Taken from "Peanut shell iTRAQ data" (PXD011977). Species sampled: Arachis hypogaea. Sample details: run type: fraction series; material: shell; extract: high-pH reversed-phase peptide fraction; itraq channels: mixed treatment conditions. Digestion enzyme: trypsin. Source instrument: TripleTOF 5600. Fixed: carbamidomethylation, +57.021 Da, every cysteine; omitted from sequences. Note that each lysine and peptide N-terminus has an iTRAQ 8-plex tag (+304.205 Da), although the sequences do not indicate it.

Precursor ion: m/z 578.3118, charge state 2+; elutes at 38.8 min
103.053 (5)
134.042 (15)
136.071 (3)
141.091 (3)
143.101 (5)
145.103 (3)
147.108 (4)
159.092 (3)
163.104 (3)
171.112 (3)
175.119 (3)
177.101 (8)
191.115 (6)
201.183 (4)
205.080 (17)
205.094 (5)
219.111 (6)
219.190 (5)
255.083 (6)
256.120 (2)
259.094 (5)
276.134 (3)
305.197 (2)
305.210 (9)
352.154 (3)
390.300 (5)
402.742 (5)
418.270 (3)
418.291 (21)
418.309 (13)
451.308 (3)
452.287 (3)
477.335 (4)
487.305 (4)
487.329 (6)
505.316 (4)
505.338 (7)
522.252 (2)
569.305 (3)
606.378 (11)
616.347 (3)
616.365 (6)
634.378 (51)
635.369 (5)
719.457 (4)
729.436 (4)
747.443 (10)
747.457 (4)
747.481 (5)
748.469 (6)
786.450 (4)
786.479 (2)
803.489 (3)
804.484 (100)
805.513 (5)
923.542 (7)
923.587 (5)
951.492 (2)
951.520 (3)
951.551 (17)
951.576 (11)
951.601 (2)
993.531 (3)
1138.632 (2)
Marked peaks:
b_5	804.484
b_3	634.378
b_1	418.291
y_2	205.080
b_6	951.551
y_1	134.042
a_3	606.378
b_2	505.338
b_3-H2O	616.365
a_1	390.300
b_4-H2O	729.436
b_4	747.457
a_2	477.335
GFA internal	276.134
parent-H2O(2+)	569.305
LG internal	171.112
y_3	352.154
y_5	522.252
b_5-H2O	786.479
Best match: LSELGFAD
How sure: secure, 99%
Modifications: only the fixed ones; Calculated monoisotopic mass: 1154.6126 Da; Mass error: -3.1 ppm; Bonds covered: 7 of 7; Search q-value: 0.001; Measured neutral mass: 1154.609 Da; Peptide ends: one end was not made by the enzyme